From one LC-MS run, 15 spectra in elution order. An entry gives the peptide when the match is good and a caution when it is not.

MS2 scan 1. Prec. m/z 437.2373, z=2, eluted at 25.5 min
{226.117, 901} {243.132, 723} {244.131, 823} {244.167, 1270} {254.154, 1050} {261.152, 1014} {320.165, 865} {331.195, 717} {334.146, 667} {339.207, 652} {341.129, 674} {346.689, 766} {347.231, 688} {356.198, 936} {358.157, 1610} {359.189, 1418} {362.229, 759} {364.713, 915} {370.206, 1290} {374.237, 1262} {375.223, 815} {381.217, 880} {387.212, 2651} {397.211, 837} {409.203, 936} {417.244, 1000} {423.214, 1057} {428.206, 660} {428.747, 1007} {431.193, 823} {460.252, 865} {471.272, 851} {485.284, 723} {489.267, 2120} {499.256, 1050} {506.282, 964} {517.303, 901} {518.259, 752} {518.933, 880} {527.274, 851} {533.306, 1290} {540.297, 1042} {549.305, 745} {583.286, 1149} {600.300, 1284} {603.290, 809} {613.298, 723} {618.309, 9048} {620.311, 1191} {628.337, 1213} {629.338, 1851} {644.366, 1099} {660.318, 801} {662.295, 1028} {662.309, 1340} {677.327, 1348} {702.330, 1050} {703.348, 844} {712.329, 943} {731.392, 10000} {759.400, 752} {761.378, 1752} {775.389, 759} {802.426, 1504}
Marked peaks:
y6	731.392
y5	618.309
y4	489.267
internal IED	358.157
y7	802.426
y5-H2O	600.300
y3	374.237
y2	261.152
y2-NH3	244.131
Interpretation: AAIEDLNK
How sure: 98%
Lower-ranked matches: -
Precursor error: -0.3 ppm
Matched intensity: 34%

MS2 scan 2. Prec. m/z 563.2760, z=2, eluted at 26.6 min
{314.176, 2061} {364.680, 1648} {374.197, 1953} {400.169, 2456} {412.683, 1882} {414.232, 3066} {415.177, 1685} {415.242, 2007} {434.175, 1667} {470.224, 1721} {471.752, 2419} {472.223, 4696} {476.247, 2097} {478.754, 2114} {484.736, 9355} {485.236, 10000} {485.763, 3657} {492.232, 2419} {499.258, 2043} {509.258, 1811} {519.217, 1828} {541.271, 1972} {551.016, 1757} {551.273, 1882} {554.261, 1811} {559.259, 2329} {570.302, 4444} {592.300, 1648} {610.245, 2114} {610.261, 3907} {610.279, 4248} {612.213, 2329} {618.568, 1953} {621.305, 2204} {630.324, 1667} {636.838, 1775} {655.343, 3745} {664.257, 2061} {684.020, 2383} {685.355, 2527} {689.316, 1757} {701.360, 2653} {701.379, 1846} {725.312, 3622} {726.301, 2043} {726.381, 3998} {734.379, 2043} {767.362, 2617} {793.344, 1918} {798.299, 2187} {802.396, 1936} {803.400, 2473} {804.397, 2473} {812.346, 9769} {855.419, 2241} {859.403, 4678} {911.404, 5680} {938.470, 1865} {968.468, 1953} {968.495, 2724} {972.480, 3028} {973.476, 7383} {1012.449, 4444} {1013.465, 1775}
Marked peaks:
y7	812.346
y8	911.404
y9	1012.449
y5	610.279
y6	725.312
precursor-H2O 2+	554.261
Interpretation: LTVSDEYNGK
How sure: 90%
Lower-ranked matches: -
Precursor error: +2.2 ppm
Matched intensity: 16%
Taxon: Phocaeicola dorei

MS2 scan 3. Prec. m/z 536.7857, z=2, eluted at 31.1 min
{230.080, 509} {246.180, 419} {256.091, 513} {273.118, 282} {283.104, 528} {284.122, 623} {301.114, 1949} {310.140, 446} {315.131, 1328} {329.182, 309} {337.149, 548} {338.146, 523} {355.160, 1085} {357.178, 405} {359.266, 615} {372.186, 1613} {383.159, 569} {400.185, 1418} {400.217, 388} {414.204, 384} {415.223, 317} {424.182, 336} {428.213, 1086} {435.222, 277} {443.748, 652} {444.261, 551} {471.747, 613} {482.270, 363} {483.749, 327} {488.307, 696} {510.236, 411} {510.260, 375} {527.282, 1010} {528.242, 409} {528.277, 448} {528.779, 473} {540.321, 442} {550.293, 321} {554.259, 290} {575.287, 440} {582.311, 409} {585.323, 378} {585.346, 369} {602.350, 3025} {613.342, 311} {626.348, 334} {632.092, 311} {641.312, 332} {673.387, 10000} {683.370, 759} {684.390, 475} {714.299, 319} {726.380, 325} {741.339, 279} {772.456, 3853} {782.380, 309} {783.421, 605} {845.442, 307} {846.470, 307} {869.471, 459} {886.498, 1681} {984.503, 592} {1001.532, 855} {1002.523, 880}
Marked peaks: nothing assigned
Interpretation: no peptide assigned

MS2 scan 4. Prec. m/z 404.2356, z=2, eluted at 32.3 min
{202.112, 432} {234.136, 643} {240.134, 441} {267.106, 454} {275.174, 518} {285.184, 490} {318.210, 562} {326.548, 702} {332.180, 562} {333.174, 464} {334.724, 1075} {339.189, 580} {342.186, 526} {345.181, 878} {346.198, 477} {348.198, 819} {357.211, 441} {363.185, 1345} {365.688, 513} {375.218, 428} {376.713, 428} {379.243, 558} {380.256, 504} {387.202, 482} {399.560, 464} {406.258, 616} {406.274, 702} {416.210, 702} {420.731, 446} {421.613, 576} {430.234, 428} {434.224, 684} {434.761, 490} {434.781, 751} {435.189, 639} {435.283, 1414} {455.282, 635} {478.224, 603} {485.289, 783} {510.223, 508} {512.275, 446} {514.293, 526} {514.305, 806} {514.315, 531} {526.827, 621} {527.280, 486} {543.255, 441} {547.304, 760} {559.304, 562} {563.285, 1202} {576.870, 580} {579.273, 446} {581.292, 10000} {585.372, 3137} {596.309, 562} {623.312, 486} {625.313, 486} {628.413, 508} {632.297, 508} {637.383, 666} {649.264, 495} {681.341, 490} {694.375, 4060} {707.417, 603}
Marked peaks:
y5	581.292
y6	694.375
y3	363.185
y5-H2O	563.285
y3-H2O	345.181
y4-H2O	416.210
y4	434.224
internal FATD	435.189
Interpretation: IIFATDK
How sure: 80%
Lower-ranked matches: -

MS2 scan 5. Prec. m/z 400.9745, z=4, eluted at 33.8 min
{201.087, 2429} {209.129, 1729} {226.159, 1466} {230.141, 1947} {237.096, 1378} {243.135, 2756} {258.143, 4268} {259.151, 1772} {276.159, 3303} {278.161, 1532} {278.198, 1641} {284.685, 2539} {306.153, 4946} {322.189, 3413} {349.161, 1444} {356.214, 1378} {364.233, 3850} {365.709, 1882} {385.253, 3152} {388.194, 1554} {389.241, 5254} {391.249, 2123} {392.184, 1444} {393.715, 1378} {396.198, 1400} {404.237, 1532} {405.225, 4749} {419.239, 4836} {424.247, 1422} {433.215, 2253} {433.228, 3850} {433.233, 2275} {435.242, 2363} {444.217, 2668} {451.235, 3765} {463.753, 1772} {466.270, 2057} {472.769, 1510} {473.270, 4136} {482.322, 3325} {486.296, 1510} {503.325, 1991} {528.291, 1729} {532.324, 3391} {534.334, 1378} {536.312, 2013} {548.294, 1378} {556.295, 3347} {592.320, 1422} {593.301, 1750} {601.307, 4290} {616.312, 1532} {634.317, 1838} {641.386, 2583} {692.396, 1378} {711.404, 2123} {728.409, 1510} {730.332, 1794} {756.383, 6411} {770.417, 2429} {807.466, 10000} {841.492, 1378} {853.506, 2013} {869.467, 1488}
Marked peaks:
y7	807.466
y3	389.241
y2-H2O	258.143
y2	276.159
y7 2+	404.237
y8 2+	472.769
y6-H2O	692.396
Interpretation: TELEALHPAHIIEK
How sure: 90%
Lower-ranked matches: -
Precursor error: +4.3 ppm
Matched intensity: 17%

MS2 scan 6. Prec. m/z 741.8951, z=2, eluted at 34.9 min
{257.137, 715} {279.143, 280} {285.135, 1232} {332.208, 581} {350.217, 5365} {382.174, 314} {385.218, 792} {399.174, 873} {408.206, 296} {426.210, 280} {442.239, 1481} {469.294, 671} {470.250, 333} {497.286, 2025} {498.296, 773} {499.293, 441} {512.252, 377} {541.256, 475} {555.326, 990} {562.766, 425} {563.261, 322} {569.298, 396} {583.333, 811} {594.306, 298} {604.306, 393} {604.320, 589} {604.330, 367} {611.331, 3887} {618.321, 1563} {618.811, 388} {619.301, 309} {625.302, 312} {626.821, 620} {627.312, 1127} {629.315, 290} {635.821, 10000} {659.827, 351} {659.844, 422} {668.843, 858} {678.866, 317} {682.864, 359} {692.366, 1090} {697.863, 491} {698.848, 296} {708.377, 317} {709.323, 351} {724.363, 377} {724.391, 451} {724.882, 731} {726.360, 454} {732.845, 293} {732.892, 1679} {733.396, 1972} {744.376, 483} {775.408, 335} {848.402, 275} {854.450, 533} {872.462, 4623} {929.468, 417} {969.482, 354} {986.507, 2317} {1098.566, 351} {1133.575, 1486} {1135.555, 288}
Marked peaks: nothing assigned
Interpretation: no confident match

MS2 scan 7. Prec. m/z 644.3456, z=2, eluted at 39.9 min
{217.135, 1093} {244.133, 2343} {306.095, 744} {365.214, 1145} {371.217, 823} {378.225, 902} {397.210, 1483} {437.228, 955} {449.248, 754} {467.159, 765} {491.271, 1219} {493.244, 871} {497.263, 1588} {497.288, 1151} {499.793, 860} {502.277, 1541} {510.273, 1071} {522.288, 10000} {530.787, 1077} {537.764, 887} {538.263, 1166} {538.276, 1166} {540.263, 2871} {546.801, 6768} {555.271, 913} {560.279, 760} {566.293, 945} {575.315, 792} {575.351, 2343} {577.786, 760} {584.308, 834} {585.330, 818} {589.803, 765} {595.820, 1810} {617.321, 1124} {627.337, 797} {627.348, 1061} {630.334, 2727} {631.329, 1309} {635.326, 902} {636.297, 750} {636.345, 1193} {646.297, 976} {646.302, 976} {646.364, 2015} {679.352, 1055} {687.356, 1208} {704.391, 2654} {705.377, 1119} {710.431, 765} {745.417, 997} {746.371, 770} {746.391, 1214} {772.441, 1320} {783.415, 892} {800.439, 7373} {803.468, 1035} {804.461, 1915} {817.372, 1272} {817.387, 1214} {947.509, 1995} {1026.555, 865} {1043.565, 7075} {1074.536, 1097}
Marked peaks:
y6	704.391
y5	575.351
y6-NH3	687.356
y7	803.468
b5-H2O	566.293
b5	584.308
Interpretation: EQNLVETVSLR
How sure: 40%
Lower-ranked matches: -

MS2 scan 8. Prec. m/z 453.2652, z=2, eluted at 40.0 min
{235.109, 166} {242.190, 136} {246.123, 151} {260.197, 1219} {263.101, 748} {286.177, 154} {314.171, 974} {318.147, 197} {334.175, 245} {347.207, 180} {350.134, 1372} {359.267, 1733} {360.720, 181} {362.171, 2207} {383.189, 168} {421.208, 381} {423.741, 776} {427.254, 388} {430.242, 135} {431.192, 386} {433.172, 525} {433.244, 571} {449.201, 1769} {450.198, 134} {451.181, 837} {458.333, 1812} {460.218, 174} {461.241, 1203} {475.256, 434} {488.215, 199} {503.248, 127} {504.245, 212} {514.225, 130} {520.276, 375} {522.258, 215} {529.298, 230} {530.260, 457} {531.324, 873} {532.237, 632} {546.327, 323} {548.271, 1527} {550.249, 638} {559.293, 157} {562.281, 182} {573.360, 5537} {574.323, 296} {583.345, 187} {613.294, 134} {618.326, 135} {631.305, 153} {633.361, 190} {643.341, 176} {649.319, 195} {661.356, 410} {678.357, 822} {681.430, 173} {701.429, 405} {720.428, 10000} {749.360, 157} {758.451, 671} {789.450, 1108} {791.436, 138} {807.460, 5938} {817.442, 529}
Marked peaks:
y5	531.324
y8	758.451
y7	701.429
b7	618.326
Interpretation: FGGIGSVIR
How sure: 65%
Lower-ranked matches: -

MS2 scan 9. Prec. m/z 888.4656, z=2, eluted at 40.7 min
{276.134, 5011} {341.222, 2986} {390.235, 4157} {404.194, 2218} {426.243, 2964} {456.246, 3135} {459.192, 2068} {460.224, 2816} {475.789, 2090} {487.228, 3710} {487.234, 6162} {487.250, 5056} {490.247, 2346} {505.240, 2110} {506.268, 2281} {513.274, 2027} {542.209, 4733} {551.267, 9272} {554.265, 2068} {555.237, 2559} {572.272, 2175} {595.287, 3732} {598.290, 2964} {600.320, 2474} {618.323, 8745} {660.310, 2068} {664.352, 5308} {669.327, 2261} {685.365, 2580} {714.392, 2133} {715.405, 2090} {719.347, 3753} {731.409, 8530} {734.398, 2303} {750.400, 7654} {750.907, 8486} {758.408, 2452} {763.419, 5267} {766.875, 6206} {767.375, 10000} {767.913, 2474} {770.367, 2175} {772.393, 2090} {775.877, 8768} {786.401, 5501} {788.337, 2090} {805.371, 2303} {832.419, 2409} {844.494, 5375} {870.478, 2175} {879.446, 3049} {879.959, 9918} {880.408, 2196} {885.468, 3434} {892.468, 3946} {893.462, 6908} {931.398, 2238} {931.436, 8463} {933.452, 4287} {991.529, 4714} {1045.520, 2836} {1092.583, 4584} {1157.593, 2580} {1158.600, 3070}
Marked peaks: nothing assigned
Interpretation: not identified
Some peaks fit a peptide that may have been co-isolated: LINDGTATVEVLDTTSK [z=2] - b4 456.246, y5 551.267, y6 664.352, y7 763.419, b8 786.401, b9 885.468, y8 892.468, y9 991.529, y10 1092.583

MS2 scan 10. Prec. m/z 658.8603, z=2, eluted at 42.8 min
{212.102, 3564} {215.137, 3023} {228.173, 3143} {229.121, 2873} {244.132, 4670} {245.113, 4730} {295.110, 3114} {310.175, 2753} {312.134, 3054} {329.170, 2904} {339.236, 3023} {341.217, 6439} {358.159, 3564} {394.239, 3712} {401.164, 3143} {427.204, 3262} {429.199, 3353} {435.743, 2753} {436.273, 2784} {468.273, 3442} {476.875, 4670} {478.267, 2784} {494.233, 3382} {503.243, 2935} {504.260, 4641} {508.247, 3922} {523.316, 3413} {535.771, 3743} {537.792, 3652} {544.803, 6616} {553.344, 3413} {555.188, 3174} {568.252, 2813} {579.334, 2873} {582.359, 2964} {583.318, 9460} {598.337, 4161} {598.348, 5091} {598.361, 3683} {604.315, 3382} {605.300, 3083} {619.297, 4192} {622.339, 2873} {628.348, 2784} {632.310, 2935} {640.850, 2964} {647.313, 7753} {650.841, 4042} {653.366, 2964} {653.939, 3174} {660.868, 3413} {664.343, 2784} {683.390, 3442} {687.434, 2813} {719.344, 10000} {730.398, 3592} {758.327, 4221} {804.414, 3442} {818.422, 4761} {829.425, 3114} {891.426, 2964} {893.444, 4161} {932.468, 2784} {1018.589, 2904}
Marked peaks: nothing assigned
Interpretation: not identified

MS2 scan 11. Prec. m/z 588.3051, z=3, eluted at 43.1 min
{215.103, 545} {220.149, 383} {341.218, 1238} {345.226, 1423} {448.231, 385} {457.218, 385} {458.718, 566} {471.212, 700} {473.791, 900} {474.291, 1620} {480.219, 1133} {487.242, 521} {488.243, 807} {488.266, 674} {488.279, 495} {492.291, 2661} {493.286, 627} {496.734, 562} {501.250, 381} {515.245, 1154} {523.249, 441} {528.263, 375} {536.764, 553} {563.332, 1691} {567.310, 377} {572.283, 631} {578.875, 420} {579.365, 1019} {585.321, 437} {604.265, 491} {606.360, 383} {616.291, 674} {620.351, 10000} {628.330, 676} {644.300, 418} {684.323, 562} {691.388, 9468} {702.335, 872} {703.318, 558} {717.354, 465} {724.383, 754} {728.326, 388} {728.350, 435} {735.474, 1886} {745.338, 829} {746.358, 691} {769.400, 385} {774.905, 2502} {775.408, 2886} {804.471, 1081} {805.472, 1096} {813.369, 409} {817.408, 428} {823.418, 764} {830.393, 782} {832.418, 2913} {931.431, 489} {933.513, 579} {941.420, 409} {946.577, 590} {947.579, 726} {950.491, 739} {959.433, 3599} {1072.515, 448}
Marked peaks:
y6	620.351
y7	691.388
b8	959.433
y15 2+	832.418
y14 2+ isotope	775.408
y4	492.291
y14 2+	774.905
y5	563.332
y3	345.226
internal EKEQ	515.245
b8 2+	480.219
y8 isotope	805.472
y8	804.471
b6	702.335
b7	830.393
y15-H2O 2+	823.418
y13 2+	724.383
b8-H2O 2+	471.212
b10 2+	572.283
y9	933.513
b6-H2O	684.323
b9 2+	536.764
b2	215.103
a8	931.431
b9	1072.515
b7-NH3	813.369
b8-H2O	941.420
Interpretation: VDTEKEQELAGAFGIR
How sure: 99%
Lower-ranked matches: -
Precursor error: +2.1 ppm
Matched intensity: 68%
Taxon: Phocaeicola dorei

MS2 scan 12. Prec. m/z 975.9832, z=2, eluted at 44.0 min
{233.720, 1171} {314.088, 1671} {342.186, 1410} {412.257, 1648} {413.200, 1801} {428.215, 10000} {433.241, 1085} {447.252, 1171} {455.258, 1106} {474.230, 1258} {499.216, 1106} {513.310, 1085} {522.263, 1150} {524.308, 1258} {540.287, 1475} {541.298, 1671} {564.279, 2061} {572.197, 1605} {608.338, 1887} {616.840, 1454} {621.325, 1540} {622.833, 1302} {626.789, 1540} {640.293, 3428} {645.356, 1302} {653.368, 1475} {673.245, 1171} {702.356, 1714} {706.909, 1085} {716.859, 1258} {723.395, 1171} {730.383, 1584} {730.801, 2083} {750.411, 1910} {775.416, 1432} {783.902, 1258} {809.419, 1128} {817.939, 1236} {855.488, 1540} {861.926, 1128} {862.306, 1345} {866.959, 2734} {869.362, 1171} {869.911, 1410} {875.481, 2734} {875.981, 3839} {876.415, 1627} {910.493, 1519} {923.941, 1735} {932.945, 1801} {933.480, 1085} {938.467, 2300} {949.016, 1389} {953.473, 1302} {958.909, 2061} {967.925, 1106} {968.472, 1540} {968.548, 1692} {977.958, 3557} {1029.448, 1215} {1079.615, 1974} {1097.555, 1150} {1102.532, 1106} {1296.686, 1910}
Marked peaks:
b4	428.215
b5	541.298
b6-NH3	621.325
y4	447.252
y10	1097.555
Interpretation: QLEGLPESSLESYAQTAK
How sure: 40%
Lower-ranked matches: -

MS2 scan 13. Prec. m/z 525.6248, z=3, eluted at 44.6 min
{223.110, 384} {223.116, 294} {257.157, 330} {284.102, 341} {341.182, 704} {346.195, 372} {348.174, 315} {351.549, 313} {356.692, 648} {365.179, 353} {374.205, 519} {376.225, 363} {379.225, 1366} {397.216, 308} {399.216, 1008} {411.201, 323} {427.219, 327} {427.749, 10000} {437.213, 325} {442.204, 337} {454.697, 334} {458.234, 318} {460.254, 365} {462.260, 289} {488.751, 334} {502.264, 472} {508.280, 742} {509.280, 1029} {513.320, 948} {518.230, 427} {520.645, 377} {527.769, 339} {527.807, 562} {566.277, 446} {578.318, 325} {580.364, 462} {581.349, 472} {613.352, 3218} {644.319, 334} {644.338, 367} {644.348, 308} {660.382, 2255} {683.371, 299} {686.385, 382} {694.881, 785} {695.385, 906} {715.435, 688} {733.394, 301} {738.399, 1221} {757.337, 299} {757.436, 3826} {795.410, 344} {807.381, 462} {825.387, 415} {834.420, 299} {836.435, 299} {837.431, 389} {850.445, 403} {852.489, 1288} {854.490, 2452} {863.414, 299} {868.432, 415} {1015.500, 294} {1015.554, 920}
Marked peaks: nothing assigned
Interpretation: none found

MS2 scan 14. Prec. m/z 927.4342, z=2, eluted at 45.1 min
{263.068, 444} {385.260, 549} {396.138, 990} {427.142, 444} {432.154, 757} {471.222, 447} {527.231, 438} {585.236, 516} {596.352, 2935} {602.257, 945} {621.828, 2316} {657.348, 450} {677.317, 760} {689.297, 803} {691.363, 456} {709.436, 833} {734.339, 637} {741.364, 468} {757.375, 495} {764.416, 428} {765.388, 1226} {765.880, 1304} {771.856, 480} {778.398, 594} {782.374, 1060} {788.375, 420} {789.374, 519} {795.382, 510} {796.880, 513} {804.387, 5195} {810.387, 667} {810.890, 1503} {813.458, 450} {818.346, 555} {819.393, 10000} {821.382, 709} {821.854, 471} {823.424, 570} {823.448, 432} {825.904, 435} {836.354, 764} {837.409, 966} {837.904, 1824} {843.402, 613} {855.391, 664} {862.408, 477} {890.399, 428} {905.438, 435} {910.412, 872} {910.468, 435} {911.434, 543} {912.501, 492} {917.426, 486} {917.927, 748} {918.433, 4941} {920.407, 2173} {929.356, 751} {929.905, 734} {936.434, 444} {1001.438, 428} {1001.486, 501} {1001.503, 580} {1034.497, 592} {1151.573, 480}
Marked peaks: nothing assigned
Interpretation: none found

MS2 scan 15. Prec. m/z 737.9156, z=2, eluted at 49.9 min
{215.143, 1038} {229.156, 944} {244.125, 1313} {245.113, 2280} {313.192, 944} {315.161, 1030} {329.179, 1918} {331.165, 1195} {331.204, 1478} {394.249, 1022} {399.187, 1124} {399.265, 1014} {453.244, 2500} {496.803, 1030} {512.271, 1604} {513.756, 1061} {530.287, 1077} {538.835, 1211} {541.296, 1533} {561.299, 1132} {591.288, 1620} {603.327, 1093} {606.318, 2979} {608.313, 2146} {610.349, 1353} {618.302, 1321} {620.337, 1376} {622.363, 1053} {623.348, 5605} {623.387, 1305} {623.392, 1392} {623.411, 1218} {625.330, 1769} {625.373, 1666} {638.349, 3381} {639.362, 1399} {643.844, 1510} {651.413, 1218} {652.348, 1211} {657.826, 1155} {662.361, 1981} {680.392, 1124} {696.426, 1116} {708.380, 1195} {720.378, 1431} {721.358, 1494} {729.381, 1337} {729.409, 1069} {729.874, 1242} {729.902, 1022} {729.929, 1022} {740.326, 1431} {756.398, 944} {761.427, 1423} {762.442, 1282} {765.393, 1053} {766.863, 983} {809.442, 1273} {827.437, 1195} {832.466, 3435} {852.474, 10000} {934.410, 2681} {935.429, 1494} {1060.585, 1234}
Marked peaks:
y8	832.466
y6	662.361
b5-H2O	512.271
y7	761.427
b4-H2O	399.187
b5	530.287
precursor-NH3 2+	729.409
Interpretation: DSITIIAVPVYAGR
How sure: 90%
Lower-ranked matches: -
Precursor error: -1.7 ppm
Matched intensity: 11%

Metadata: Source species: Phocaeicola dorei CL02T00C15. The study asks how Bacteroides species change Clostridioides difficile toxin expression in mixed biofilms. Proteomics compares Phocaeicola (Bacteroides) dorei biofilms grown alone with biofilms co-cultured with C. difficile, three biological replicates each. Sample details: strain: CL02T00C15; medium: SAB+ broth. The peptides come from proteins digested with trypsin. Acquired on timsTOF Pro.